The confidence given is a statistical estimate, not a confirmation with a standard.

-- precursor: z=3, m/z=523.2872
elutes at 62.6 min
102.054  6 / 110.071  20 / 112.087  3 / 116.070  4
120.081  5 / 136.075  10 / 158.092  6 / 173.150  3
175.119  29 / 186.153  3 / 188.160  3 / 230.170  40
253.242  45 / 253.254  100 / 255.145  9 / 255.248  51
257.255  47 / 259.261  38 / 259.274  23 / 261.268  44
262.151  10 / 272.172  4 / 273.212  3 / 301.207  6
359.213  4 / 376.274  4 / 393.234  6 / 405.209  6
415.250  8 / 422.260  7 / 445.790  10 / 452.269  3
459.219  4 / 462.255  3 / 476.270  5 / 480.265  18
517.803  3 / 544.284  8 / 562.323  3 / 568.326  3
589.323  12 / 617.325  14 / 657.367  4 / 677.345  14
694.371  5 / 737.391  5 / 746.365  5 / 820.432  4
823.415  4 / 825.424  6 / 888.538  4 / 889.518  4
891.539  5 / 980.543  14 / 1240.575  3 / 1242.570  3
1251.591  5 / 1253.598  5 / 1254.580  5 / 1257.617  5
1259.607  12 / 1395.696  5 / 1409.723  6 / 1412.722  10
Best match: [+229.1629]-ANFDK[+229.1629]ETER
ID confidence: fairly high, 90%
Competing matches: none
Modified residues: a TMT 6/10/11-plex tag on the N-terminus and a TMT 6/10/11-plex tag on K5; Backbone bonds with an ion: 7 of 8; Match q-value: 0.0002; Observed mass: 1566.840 Da; Order taken from the database: T7-E8
Peaks accounted for: y_1 (175.12); y_3 (405.21); b_1 (301.21); b_2 (415.25); b_3 (562.32); b_4 (677.35); b_5++ (517.80); y_1-NH3 (158.09); a_1 (273.21); imm(E) (102.05); imm(R-NH3) (112.09); imm(F) (120.08); cleaved tag (230.17)
Looks chimeric with: [+229.1629]-YSHEYLGNTPR/3 at m/z 522.60, with y_2 (272.17); b_2 (480.27); y_5 (544.28); b_3 (617.33); y_6 (657.37); b_4 (746.37); y_7 (820.43)

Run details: The sample was obtained from Mytilus galloprovincialis. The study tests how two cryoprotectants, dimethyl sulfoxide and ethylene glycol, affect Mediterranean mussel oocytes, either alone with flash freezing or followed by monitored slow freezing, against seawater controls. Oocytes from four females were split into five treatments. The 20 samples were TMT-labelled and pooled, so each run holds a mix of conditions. The sample: material: oocytes; multiplexed conditions: seawater control, DMSO 1.5 M, ethylene glycol 1.5 M, each cryoprotectant with flash freezing or monitored slow freezing; fraction: 3. Enzymatic digestion was performed using trypsin. Tandem mass spectra were obtained on LTQ Orbitrap Elite.